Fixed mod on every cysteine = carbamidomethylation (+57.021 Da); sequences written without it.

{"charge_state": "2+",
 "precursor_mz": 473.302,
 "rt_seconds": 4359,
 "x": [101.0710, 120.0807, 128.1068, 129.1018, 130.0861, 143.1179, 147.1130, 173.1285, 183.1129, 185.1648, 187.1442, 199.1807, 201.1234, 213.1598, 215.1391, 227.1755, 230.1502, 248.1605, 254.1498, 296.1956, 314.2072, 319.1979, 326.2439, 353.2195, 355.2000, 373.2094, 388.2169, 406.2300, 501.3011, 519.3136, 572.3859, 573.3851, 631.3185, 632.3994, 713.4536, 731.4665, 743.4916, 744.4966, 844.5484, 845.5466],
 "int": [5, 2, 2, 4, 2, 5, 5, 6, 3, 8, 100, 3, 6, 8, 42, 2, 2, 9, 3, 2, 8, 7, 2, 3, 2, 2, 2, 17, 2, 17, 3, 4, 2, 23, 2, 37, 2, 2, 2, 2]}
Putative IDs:
1. TLVLLSATK | confident
Elemental formula: C43H80N10O13; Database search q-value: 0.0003; Source protein: Cell adhesion molecule CEACAM7 (CEACAM7, Q14002); Protein positions: 200-208; Neutral mass: 944.589 Da
Fragment annotation: a2 (187.1442) | b2 (215.1391) | y7 (731.4665) | y6 (632.3994) | y5 (519.3136) | y4 (406.2300) | y2 (248.1605) | internal LV-CO (185.1648) | internal LV (213.1598) | b3 (314.2072) | y3 (319.1979) | internal LS-CO (173.1285) | internal LS (201.1234) | y1 (147.1130) | y1-H2O (129.1018) | internal LL-CO (199.1807) | internal LS-H2O (183.1129) | y2-H2O (230.1502) | internal LL (227.1755) | y1-NH3 (130.0861) | y7-H2O (713.4536) | b3-H2O (296.1956) | internal LSAT (373.2094) | y8 M+1 (845.5466) | internal LVL (326.2439) | y8 (844.5484) | y4-H2O (388.2169) | y5-H2O (501.3011)

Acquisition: Organisms in this study: Homo sapiens and Mus musculus. Conditions of this sample: material: pancreatic islets. Enzymatic digestion was performed using trypsin. Spectra from Q Exactive, fragmentation method HCD.